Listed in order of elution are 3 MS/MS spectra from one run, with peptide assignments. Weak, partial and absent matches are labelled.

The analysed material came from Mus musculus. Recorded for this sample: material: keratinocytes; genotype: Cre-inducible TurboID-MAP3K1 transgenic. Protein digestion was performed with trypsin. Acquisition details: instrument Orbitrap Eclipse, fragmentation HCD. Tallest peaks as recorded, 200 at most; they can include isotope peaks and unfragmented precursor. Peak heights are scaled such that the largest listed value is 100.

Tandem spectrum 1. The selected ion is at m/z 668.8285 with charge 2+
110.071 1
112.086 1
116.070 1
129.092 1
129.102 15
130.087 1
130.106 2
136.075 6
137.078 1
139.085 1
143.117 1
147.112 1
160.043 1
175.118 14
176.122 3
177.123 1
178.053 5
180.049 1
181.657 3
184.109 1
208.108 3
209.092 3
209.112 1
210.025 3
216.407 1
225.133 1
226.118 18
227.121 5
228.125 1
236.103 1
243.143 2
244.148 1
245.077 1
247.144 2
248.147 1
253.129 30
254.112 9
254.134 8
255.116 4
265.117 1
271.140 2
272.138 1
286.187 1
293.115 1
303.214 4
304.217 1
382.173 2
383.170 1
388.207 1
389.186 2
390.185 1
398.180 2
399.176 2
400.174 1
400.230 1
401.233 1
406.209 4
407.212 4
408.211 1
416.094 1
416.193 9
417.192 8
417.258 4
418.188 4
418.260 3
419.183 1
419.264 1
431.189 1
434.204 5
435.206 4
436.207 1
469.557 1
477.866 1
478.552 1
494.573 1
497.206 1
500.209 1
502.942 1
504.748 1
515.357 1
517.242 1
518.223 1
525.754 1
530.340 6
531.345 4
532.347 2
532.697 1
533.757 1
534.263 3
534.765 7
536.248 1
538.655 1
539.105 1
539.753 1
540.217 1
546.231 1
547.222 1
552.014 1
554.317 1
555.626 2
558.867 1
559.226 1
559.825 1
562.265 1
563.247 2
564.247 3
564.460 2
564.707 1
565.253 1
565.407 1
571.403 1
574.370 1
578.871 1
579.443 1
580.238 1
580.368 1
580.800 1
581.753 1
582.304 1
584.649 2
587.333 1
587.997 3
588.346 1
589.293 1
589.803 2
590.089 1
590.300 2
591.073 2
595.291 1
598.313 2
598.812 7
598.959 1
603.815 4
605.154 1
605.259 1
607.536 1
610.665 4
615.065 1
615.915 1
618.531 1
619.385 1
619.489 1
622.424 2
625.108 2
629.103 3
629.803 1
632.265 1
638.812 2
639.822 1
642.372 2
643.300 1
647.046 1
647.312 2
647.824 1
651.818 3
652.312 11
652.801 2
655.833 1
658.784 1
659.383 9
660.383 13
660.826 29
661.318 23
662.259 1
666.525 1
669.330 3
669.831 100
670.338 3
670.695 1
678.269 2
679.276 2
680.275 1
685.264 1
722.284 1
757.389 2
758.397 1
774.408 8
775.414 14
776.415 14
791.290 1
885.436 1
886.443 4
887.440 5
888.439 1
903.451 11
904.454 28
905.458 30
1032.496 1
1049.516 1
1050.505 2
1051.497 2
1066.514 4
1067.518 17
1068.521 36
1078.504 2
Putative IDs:
- [Formyl]-NKYEDEINKR (leaning, 80%)
Labelled peaks: b2-H2O 253.13 | y1 175.12 | y7 903.45 | b3-H2O 416.19 | y5 659.38 | b2-NH3 254.11 | y6 774.41 | b2-H2O 13C 254.13 | Imm-Y 136.08 | y4 530.34 | b3 434.20 | y3 417.26 | a3 406.21 | y8 1066.51 | y2 303.21 | y1 13C 176.12 | b2 271.14 | b4 563.25 | b5 678.27 | a2 243.14 | y6-NH3 757.39 | y3-NH3 400.23 | y8++ 533.76 | y2 13C 304.22 | y7-H2O 885.44 | y9-NH3++ 589.29 | y6-NH3 13C 758.40 | Imm-Y 13C 137.08 | y2-NH3 286.19 | a2 13C 244.15 | Imm-R-NH3 112.09 | y1 13C2 177.12

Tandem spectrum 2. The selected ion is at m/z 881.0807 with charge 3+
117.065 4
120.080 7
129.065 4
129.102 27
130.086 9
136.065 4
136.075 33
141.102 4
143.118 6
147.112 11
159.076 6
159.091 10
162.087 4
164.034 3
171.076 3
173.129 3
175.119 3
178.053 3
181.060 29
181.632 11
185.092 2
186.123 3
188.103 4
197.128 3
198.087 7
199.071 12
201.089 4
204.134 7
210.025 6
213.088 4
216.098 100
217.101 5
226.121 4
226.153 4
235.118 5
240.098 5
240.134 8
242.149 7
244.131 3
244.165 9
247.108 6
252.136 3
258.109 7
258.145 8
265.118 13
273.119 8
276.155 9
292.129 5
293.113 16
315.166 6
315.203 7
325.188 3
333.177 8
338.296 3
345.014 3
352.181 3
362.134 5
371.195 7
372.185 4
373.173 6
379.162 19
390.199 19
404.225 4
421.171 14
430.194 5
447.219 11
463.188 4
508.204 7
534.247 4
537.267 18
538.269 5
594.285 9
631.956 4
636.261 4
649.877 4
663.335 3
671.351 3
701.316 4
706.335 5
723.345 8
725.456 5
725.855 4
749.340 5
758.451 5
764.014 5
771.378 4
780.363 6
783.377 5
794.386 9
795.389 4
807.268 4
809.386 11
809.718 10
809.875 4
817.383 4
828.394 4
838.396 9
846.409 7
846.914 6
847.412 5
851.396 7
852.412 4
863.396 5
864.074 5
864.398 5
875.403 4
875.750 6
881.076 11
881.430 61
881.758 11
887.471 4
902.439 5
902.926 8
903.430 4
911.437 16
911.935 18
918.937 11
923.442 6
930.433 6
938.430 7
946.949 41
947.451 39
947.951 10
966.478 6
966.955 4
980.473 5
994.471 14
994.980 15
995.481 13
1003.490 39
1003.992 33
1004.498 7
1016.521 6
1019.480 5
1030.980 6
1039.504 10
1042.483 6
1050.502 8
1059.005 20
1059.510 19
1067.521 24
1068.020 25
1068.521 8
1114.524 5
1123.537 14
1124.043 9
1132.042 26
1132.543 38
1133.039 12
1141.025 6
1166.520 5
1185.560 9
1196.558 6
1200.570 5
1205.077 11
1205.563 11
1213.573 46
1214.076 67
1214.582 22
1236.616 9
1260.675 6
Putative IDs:
- SQYEQLAEQNRKD[Carbamidomethyl]AEAWFNEK (tentative, 55%)
- SQYEQLAE[Carbamidomethyl]QNRKDAEAWFNEK (doubtful, 15%)
- SQYEQLAEQNRK[Carbamidomethyl]DAEAWFNEK (doubtful, 5%)
Labelled peaks under the best match: b2 216.10 | y19++ 13C 1214.08 | y19++ 1213.57 | y15++ 946.95 | y15++ 13C 947.45 | y16++ 1003.49 | y18++ 13C 1132.54 | Imm-Y 136.08 | y16++ 13C 1003.99 | y1-H2O 129.10 | y18++ 1132.04 | y17++ 13C 1068.02 | y17++ 1067.52 | y19++ 13C2 1214.58 | y17-NH3++ 1059.01 | b3 379.16 | y3 390.20 | y17-NH3++ 13C 1059.51 | y14++ 13C 911.94 | y4 537.27 | internal YE 293.11 | y14++ 911.44 | y18-NH3++ 1123.54 | internal QYE 421.17 | y8 994.47 | y8 13C 995.48 | internal YE-CO 265.12 | y18++ 13C2 1133.04 | b2-NH3 199.07 | y1 147.11 | prec+++ 881.08 | y19+++ 809.39 | y19+++ 13C 809.72 | Imm-W 159.09 | y15++ 13C2 947.95 | y6 794.39 | y1-NH3 130.09 | y13-NH3++ 838.40 | y2 276.16 | y18-NH3++ 13C 1124.04 | y17++ 13C2 1068.52 | y14-NH3++ 902.93 | y2-H2O 258.15 | y5 723.35 | y15-NH3++ 938.43 | b2-H2O 198.09 | Imm-F 120.08 | internal EQ 258.11 | internal QL 242.15 | b14-NH3++ 851.40 | b4 508.20 | internal EQL 371.20 | y16++ 13C2 1004.50 | y3-NH3 373.17 | b2 13C 217.10 | b6 749.34 | b3-NH3 362.13 | internal QY 292.13 | y9 1166.52 | internal EQ-H2O 240.10 | y4 13C 538.27 | a2 188.10 | y6 13C 795.39 | y14-NH3++ 13C 903.43 | internal AE 201.09 | y11++ 725.86 | prec-NH3+++ 875.40 | b5 636.26 | y3-H2O 372.19

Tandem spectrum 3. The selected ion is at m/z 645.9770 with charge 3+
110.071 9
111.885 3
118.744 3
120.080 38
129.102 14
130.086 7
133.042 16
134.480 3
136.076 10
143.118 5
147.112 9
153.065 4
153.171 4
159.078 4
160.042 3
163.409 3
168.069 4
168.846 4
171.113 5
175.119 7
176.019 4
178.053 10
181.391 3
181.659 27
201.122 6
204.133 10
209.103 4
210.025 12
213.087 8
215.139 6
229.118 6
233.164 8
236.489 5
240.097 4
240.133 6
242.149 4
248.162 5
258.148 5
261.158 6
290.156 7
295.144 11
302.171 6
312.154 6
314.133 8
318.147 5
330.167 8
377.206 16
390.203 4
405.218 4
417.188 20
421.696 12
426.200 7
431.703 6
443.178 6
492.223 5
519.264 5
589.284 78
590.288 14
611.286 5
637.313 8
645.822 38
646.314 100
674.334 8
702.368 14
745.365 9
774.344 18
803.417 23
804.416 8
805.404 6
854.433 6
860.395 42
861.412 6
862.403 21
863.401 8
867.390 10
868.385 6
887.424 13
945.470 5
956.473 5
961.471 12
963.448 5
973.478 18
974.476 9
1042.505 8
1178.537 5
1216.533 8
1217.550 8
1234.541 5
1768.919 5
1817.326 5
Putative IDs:
- [Formyl]-LFTFHADIC[Carbamidomethyl]TLPDTEK (tentative, 55%)
- LFT[Formyl]FHADIC[Carbamidomethyl]TLPDTEK (doubtful, 30%)
Protein: Albumin (ALB, P02769)
Protein positions: 529-544
Labelled peaks under the best match: y5 589.28 | b7 860.40 | Imm-F 120.08 | y7 803.42 | b8 973.48 | y3 377.21 | Imm-C(cam) 133.04 | y6 702.37 | y1-H2O 129.10 | y5 13C 590.29 | b7-H2O++ 421.70 | y5++ 295.14 | y1 147.11 | b6 745.37 | b8 13C 974.48 | Imm-H 110.07 | b5 674.33 | internal PD 213.09 | internal PDT 314.13 | b10-H2O 1216.53 | y7 13C 804.42 | y1-NH3 130.09 | internal PDTE 443.18 | internal DI-CO 201.12 | a2 261.16 | internal TL 215.14 | internal DI 229.12 | y4 492.22 | b4-H2O 519.26 | y2-H2O 258.15 | b10 1234.54 | y8 963.45 | b3 390.20 | internal HA 209.10